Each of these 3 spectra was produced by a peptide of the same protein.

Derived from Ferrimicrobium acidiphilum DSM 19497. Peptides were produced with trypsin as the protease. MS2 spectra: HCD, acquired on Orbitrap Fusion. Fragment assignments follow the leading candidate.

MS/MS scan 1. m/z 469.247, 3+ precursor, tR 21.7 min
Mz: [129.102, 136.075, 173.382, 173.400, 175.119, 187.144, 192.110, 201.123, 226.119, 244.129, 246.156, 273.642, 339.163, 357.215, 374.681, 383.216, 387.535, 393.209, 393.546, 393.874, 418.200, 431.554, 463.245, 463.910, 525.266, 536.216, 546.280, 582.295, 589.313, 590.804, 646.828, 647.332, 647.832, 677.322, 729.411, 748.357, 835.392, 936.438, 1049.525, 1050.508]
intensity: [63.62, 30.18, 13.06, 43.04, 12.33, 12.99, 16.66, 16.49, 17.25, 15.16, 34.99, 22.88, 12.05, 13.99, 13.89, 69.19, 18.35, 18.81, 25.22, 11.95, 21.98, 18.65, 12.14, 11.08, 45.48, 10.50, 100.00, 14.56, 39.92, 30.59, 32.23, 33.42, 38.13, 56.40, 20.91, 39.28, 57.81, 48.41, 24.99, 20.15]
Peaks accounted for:
136.075	Y immonium
175.119	y1
192.110	y3^2
201.123	a2
244.129	int(DK)
246.156	y2
273.642	y4^2
339.163	y5^2
357.215	b3
374.681	y6^2
383.216	y3
393.209	y10^3
393.546	y10^3 M+1
418.200	y7^2
431.554	y11^3
463.245	precursor-18^3
525.266	y9^2
546.280	y4
589.313	y10^2
646.828	y11^2
647.332	y11^2 M+1
647.832	y11^2 M+2
677.322	y5
729.411	b7
748.357	y6
835.392	y7
936.438	y8
1049.525	y9
Assignment: LDKLTSAMYHAR (0.99)

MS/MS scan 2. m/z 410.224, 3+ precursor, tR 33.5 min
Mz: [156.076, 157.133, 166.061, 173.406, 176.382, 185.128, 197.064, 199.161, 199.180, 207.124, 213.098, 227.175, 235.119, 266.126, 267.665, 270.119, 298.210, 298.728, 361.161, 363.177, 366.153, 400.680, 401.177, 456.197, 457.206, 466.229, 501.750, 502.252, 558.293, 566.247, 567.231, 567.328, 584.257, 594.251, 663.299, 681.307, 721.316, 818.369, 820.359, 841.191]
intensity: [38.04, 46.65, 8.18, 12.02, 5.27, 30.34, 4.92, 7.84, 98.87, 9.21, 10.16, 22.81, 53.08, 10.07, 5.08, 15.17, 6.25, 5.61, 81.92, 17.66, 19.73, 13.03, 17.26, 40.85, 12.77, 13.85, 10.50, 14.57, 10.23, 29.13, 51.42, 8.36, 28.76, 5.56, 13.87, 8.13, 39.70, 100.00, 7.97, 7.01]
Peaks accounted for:
156.076	y1
157.133	int(LA-28)
185.128	int(LA)
199.180	a2
207.124	int(PH-28)
213.098	y2
227.175	b2
235.119	int(PH)
266.126	int(HQ)
270.119	y3
298.210	b3
361.161	y6^2
363.177	int(PHQ)
401.177	y7-17^2
456.197	y4
466.229	y8^2
501.750	y9^2
558.293	y10^2
567.231	y5-17
584.257	y5
663.299	int(PHQWGG)
721.316	y6
818.369	y7
Assignment: LLALPHQWGGH (0.99)

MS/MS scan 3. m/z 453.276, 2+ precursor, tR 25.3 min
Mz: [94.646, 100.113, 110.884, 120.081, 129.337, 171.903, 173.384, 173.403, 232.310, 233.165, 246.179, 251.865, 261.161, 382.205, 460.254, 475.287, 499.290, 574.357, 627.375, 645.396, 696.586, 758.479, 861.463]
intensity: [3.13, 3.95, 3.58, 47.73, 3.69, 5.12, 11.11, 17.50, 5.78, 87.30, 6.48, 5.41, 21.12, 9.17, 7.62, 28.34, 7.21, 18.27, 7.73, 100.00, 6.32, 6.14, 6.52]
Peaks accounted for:
120.081	F immonium
233.165	a2
246.179	y2
261.161	b2
475.287	y5
574.357	y6
645.396	y7
758.479	y8
Assignment: FIAVGTAVK (0.99)

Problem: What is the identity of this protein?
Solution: Heavy metal-binding domain-containing protein (FEAC_28580, A0A0D8FQK1).

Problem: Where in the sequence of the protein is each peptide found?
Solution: LDKLTSAMYHAR (77-88), FIAVGTAVK (126-134), LLALPHQWGGH (233-243).

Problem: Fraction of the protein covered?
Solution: They cover 12% of the protein, 32 of its 275 residues.